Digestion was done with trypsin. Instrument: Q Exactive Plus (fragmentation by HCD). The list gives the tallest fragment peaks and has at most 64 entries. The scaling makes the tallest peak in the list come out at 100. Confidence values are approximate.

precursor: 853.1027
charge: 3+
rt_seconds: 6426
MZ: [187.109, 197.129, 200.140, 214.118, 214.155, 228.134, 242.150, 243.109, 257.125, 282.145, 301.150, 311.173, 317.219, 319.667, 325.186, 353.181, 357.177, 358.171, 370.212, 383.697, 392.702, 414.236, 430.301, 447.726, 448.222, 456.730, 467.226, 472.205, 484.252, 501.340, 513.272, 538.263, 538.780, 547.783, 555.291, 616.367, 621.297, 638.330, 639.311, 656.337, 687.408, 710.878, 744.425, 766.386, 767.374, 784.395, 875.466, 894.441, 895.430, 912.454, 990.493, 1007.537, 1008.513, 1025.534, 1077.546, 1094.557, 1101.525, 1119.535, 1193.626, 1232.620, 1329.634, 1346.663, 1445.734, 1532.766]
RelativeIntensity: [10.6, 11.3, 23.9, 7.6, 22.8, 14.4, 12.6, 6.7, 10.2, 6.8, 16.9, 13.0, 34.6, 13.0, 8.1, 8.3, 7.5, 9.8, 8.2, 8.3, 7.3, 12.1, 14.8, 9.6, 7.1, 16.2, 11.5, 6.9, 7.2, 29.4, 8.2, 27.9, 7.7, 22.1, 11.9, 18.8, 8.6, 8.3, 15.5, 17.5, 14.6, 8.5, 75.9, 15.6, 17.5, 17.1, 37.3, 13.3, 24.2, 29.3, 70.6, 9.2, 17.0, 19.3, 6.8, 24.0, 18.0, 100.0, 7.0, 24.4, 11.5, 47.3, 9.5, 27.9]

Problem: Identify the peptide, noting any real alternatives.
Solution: QIGANATQQISVNIEDMGADALGIK
P(correct): 0.99

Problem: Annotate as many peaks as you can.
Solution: 187.109 (int SV), 200.140 (int NI-CO), 214.118 (int VN), 214.155 (a2), 228.134 (int NI), 242.150 (b2), 243.109 (int GAN), 257.125 (int QQ), 282.145 (b3-NH3), 301.150 (int ATQ), 317.219 (y3), 353.181 (b4-NH3), 357.177 (int NIE), 358.171 (int TQQ), 370.212 (b4), 414.236 (int ISVN), 430.301 (y4), 467.226 (b5-NH3), 472.205 (int NIED), 484.252 (b5), 501.340 (y5), 538.263 (b6-NH3), 555.291 (b6), 616.367 (y6), 638.330 (b7-H2O), 639.311 (b7-NH3), 656.337 (b7), 687.408 (y7), 744.425 (y8), 766.386 (b8-H2O), 767.374 (b8-NH3), 784.395 (b8), 875.466 (y9), 894.441 (b9-H2O), 895.430 (b9-NH3), 912.454 (b9), 990.493 (y10), 1007.537 (b10-H2O), 1008.513 (b10-NH3), 1025.534 (b10), 1094.557 (y21²⁺), 1101.525 (y11-H2O), 1119.535 (y11), 1193.626 (b12-H2O), 1232.620 (y12), 1329.634 (y13-NH3), 1346.663 (y13), 1445.734 (y14), 1532.766 (y15)

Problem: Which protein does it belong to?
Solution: Flagellin (hag, P02968, Bacillus subtilis), residues 158 to 182.

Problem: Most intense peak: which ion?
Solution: Assignment for m/z 1119.535: y11, i.e. the last 11 residues (EDMGADALGIK), charge 1+.